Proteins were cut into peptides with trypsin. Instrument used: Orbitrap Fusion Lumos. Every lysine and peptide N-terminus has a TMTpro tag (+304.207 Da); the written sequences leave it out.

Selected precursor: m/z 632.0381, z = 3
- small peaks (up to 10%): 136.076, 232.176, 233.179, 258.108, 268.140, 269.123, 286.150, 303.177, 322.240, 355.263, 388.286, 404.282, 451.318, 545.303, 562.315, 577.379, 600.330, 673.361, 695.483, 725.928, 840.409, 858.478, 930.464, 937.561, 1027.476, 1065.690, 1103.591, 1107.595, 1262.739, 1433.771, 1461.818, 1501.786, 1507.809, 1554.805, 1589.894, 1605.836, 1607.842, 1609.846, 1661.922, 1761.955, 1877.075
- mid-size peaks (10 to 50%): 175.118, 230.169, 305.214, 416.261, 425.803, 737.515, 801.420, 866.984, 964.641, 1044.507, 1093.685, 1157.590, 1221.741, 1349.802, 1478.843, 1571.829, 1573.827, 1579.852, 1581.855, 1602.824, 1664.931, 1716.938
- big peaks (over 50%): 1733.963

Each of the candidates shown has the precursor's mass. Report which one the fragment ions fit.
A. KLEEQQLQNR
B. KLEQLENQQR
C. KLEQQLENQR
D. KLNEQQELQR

Best fit: D

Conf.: secure, 99%
Peak labels: {"y1": 175.118, "y2": 303.177, "y3": 416.261, "y4": 545.303, "y5": 673.361, "y6": 801.420, "y7": 930.464, "y8": 1044.507, "y9": 1157.590, "b1": 737.515, "b2++": 425.803, "b3": 964.641, "b4": 1093.685, "b5": 1221.741, "b6": 1349.802, "b7": 1478.843, "y2-NH3": 286.150, "y8-NH3": 1027.476, "b7-NH3": 1461.818, "a4": 1065.690, "intact tag": 305.214}